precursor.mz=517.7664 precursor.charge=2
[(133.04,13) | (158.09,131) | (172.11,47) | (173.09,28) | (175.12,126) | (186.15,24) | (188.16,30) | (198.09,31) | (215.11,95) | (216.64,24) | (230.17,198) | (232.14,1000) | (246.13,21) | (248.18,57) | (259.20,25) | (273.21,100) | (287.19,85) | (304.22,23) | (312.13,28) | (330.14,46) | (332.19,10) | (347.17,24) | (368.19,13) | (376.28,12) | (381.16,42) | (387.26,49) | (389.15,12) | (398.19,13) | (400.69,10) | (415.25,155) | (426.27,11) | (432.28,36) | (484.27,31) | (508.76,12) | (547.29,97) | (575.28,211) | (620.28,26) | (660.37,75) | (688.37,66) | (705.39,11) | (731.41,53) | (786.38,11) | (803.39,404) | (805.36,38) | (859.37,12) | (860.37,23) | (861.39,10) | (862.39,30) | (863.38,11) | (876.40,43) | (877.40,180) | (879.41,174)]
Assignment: (+229.16)-GQC(+57.02)LDGR - 99%
Calculated monoisotopic mass: 1033.5178 Da; Error: +0.5 ppm; Matched intensity: 71%; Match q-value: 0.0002; Protein match: Tenascin-X (TNXB, P22105); Species: Homo sapiens; Precursor neutral mass: 1033.518 Da
Ions assigned: 232.14 = y2; 803.39 = b5; 575.28 = b3; 230.17 = whole tag; 415.25 = b2; 158.09 = y1-NH3; 175.12 = y1; 547.29 = a3; 215.11 = y2-NH3; 287.19 = b1; 660.37 = a4; 688.37 = b4; 387.26 = a2; 330.14 = y3-NH3; 620.28 = y5; 259.20 = a1; 347.17 = y3; 133.04 = imm(C(cam)); 389.15 = int C(+57.02)LD; 508.76 = parent-H2O++

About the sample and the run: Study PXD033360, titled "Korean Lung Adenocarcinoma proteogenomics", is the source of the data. The sample was obtained from Homo sapiens. Sample details: material: lung tissue; clinical group: never-smoker lung adenocarcinoma without EGFR or ALK alteration; extract: tryptic peptides, high-pH reversed-phase fraction, global proteome; fraction: 21. Digestion was done with trypsin. Instrument: Q Exactive; fragmentation: HCD.